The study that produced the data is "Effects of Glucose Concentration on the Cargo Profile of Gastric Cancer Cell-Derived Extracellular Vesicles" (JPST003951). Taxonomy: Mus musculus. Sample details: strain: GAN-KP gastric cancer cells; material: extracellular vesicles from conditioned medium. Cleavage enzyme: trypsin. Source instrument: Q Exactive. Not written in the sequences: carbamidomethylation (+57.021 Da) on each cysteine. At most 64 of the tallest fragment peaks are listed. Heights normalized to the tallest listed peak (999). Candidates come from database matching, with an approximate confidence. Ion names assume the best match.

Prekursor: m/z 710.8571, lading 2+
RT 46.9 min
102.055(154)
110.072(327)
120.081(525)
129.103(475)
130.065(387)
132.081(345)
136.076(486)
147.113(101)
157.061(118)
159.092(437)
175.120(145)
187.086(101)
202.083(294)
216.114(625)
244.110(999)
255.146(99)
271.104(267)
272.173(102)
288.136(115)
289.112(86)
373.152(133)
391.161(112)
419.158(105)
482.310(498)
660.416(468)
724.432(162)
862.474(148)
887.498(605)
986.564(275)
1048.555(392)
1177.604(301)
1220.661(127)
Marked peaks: y1 +K 147.113, y5 660.416, y7 +SD 862.474, y8 +W 1048.555, y9 +E 1177.604, b2 +GW 244.110, b3 +E 373.152, y1-H2O 129.103, a2 216.114, immonium E 102.055, immonium F 120.081, immonium W 159.092
ID: GWEWSDFRPLK, probability 0.99
Modified residues: none; Precursor mass error: +4.3 ppm; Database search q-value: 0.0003; Measured neutral mass: 1419.700 Da; Residues whose order the peaks leave open: G1-W2, S5-D6, F7-L10